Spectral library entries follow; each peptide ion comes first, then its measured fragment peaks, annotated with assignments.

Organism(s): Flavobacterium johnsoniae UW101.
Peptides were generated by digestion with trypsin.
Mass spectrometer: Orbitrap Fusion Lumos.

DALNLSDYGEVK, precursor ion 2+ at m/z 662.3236
120.080	8	?
129.102	6	y1-H2O
147.112	11	y1
159.076	40	a2
183.112	6	?
187.070	60	b2
200.139	12	LN-CO internal
207.112	15	?
228.133	42	LN internal
235.107	8	?
246.180	24	y2
255.133	8	?
272.159	7	a3
282.144	6	b3-H2O
300.154	23	b3
350.134	8	YGE internal
363.165	9	?
369.176	7	?
397.171	6	b4-NH3
414.197	12	b4
432.244	18	y4
482.261	7	?
527.281	10	b5
552.191	11	?
554.302	13	?
555.307	13	?
595.307	47	y5
641.334	9	?
698.356	22	?
699.359	23	?
710.334	22	y6
797.365	100	y7
845.424	17	?
846.427	34	?
910.449	60	y8
959.511	18	?
1007.466	22	y9-NH3
1024.491	74	y9
1120.552	8	y10-NH3
1137.579	11	y10
Chance of being right: 99%

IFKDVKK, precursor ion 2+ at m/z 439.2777
120.080	47	F immonium
127.086	32	?
129.102	100	y1-H2O
130.086	22	y1-NH3
147.112	29	y1
155.081	15	?
175.118	10	?
178.218	8	?
204.242	7	?
228.171	12	VK internal
233.164	78	a2
244.129	8	b4-NH3 2+
257.197	8	y2-H2O
261.159	7	b2
275.207	23	y2
276.170	10	FK internal
303.215	7	?
343.198	21	KDV internal
367.513	7	?
371.191	13	?
374.275	25	y3
382.734	10	y6 2+
383.239	17	?
384.712	8	?
391.197	23	FKD internal
462.268	8	?
465.444	8	?
471.291	31	y4-H2O
489.302	32	y4
490.265	18	FKDV internal
504.282	22	b4
599.385	16	y5-H2O
602.854	8	?
617.397	82	y5
636.369	9	?
670.361	11	?
746.451	8	y6-H2O
753.400	13	?
753.993	7	?
764.464	80	y6
Chance of being right: 99%

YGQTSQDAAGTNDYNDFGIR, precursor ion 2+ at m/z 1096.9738
175.118	23	y1
212.102	6	QT-H2O internal
213.086	6	?
221.092	10	b2
230.113	10	QT internal
238.118	13	?
244.092	7	QD internal
269.124	6	GQT-H2O internal
270.108	7	?
287.134	8	GQT internal
317.147	6	QTS internal
331.124	11	SQD internal
345.224	17	y3
349.150	27	b3
428.176	6	?
450.197	8	b4
492.292	77	y4
525.541	5	?
607.318	11	y5
612.242	6	?
630.247	6	?
721.362	10	y6
780.319	5	b7
884.424	56	y7
935.734	6	?
999.451	17	y8
1113.493	32	y9
1214.538	22	y10
1253.551	6	y11-H2O
1254.537	11	y11-NH3
1271.563	100	y11
1324.578	9	y12-H2O
1342.598	73	y12
1413.635	52	y13
1528.665	35	y14
1639.696	11	y15-NH3
1656.736	11	y15
1657.713	6	?
1743.751	16	y16
1844.788	9	y17
Chance of being right: 99%

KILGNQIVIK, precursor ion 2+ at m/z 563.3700
129.102	100	y1-H2O
130.086	8	y1-NH3
147.112	23	y1
155.081	5	?
175.118	6	?
197.164	22	?
224.175	5	b2-H2O
225.159	4	b2-NH3
242.186	15	b2
260.196	18	y2
269.124	4	?
300.130	5	GNQ internal
327.275	4	a3
337.259	4	b3-H2O
355.269	6	b3
359.264	10	y3
370.244	5	?
396.187	4	?
413.213	10	LGNQ internal
501.313	5	?
509.270	6	?
512.282	8	?
526.297	9	?
554.808	6	?
554.856	5	p-NH3 2+
600.382	11	?
608.341	9	?
625.365	11	?
654.392	11	b6
729.424	18	?
738.450	7	?
767.476	14	b7
771.470	32	y7
857.520	5	?
866.543	22	b8
884.554	88	y8
971.558	4	?
979.626	8	b9
997.638	20	y9
1028.579	7	?
Chance of being right: 99%

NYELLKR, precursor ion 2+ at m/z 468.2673
102.054	7	E immonium
120.080	4	?
129.102	23	?
136.075	43	Y immonium
146.059	7	?
175.118	38	y1
188.070	3	?
209.091	4	?
215.138	4	EL-CO internal
226.117	5	?
233.091	15	?
242.076	4	?
243.133	4	EL internal
250.118	75	a2
251.101	4	?
261.086	8	b2-NH3
265.117	6	YE-CO internal
278.113	18	b2
293.112	8	YE internal
303.213	12	y2
320.709	12	y5-H2O 2+
322.187	4	?
357.175	3	?
381.234	3	?
393.235	4	?
407.155	13	b3
411.247	11	y6 2+
411.749	11	y6 2+ isotope
416.238	16	?
416.296	23	y3
451.242	3	?
459.754	5	p-NH3 2+
460.255	5	p-NH3 2+ isotope
529.380	54	y4
640.412	18	y5-H2O
641.401	4	y5-NH3
658.422	100	y5
692.333	12	?
821.484	16	y6
831.468	28	?
Chance of being right: 99%